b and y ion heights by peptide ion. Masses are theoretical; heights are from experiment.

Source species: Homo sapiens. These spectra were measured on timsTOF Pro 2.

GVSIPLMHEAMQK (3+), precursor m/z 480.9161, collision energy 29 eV
437.6991   100% y7 2+
1084.5278   80% y9
542.7675   74% y9 2+
987.4750   66% y8
275.1714   62% y2
874.3910   61% y7
518.2682   47% b10 2+
606.2916   41% y5
1035.5292   37% b10
743.3505   33% y6

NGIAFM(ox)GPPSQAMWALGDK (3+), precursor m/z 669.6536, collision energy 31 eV
707.3181   100% b7
356.1928   88% b4
650.2966   84% b6
689.3617   83% y6
752.8498   65% y14 2+
891.4393   55% y8
285.1557   54% b3
503.2613   54% b5
679.3321   51% y13 2+
319.1612   50% y3
650.8214   48% y12 2+
1203.5826   42% y11
1187.5514   42% b12
1318.5918   41% b13
432.2453   38% y4
820.4022   37% y7
988.4557   37% b10
503.2824   35% y5
1357.6569   34% y13
1106.5299   34% y10
1019.4979   26% y9
826.3840   5% y15 2+

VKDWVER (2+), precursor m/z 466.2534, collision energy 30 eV
704.3362   100% y5
589.3093   59% y4
304.1616   54% y2
832.4312   38% y6
757.3879   28% b6
628.3453   24% b5
403.2299   7% y3

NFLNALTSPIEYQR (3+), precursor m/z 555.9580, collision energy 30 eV
403.2138   100% y6 2+
560.2827   73% b5
708.3675   67% y5
595.2834   65% y4
805.4203   57% y6
446.7298   49% y7 2+
892.4523   49% y7
262.1186   38% b2
466.2408   33% y3
489.2456   32% b4
993.5000   30% y8
1177.6212   27% y10
673.3668   23% b6